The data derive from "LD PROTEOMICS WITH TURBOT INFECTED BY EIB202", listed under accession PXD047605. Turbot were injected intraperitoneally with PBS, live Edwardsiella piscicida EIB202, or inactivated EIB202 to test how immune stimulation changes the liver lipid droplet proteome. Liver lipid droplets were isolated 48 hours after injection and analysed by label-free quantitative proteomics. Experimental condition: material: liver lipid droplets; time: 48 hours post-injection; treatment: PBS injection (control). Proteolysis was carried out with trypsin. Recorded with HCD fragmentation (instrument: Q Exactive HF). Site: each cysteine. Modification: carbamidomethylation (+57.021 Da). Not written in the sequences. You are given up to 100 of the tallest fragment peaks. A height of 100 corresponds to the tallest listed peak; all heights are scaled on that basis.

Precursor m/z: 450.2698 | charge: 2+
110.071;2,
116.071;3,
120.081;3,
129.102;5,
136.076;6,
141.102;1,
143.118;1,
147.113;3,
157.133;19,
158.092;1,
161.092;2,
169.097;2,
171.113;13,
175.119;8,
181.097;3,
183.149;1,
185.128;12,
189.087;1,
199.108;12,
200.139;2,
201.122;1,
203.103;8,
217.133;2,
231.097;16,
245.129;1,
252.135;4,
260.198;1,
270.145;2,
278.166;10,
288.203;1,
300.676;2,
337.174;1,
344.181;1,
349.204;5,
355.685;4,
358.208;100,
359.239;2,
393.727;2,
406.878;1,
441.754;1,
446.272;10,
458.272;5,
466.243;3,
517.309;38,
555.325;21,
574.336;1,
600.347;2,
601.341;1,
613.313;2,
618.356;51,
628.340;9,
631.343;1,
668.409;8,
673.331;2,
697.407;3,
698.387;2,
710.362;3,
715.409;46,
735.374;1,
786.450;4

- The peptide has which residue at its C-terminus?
  Arginine, written R.

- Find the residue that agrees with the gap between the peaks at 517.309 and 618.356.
  Gap 101.047: threonine (T), residue mass 101.048.

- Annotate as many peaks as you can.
  141.102 -> AP-CO internal, 157.133 -> a2, 158.092 -> y1-NH3, 169.097 -> AP internal, 171.113 -> PT-CO internal, 175.119 -> y1, 181.097 -> PT-H2O internal, 185.128 -> b2, 199.108 -> PT internal, 252.135 -> APT-H2O internal, 270.145 -> APT internal, 288.203 -> y2, 300.676 -> y6-H2O++, 349.204 -> y7-H2O++, 358.208 -> y7++, 359.239 -> y3, 393.727 -> y8++, 441.754 -> prec-NH3++, 446.272 -> y4, 517.309 -> y5, 600.347 -> y6-H2O, 618.356 -> y6, 698.387 -> y7-NH3, 715.409 -> y7, 786.450 -> y8

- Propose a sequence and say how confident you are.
  LAPTASALR (confidence 99%)